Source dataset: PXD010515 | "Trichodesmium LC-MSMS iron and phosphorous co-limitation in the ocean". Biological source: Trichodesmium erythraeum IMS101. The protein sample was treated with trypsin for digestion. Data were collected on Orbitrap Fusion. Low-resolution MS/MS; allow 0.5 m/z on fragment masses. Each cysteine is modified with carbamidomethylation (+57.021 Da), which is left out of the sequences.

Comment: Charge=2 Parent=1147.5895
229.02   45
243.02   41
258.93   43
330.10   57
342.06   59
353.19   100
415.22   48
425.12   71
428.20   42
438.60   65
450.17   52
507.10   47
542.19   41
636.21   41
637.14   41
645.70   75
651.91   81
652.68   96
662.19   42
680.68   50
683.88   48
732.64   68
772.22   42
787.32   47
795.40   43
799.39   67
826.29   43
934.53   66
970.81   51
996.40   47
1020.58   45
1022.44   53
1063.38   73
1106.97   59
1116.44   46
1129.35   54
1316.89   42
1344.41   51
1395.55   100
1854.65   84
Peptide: EVLVSEIEPSFSNLLEFWR
ID confidence: good
Runners-up: n/a
Modifications: none; Precursor error: +0.6 ppm; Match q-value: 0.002; Protein match: Uncharacterized protein (Tery_3476, Q10YV8); Observed mass: 2293.164 Da
Peak identities:
1395.55  y11
342.06  b3
996.40  b9
229.02  b2